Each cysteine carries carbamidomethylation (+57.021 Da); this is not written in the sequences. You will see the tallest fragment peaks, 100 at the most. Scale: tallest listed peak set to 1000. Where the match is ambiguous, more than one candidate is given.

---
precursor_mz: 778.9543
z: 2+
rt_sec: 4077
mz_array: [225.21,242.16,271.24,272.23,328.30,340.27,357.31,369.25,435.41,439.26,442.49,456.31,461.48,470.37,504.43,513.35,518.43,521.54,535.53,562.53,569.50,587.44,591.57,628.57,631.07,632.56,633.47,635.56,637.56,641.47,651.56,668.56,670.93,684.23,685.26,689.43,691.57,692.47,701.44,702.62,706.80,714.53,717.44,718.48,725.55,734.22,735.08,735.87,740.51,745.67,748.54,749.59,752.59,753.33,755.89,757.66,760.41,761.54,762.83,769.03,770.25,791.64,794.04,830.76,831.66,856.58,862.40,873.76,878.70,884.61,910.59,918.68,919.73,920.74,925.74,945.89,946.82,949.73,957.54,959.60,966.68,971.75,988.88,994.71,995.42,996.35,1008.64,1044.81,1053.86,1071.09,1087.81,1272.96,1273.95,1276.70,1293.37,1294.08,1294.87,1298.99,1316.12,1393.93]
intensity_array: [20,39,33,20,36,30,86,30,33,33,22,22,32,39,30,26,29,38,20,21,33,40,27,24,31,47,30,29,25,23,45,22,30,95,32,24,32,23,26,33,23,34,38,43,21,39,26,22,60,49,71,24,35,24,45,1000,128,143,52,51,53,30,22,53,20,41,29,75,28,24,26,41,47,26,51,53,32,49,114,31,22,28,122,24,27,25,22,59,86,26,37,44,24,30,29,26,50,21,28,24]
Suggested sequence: LQDLVDKLQSK(carb)VK (likely) or LQDLVDKLQSKVK(carb) (unlikely)
The fragments leave the site open.
Protein match: Myosin-1 (Myh1, Q5SX40); Residues: 1871-1883; Taxon: Mus musculus
Matched peaks, taking the likeliest candidate: b2-NH3 225.21 | b3-NH3 340.27 | b3 357.31 | a4 442.49 | b4 470.37 | y4 504.43 | b5 569.50 | y5 632.56 | y6 745.67 | y7 873.76 | b8 925.74 | y8-NH3 971.75 | y8 988.88 | b9 1053.86 | y9 1087.81 | b11-NH3 1294.87 | b12-NH3 1393.93

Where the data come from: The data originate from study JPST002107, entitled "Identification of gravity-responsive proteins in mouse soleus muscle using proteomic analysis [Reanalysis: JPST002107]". The sample originates from Mus musculus. Peptides were generated by digestion with trypsin. MS/MS on LTQ Orbitrap Elite, fragmentation by CID. Fragment masses are of low resolution, good to about 0.5 m/z.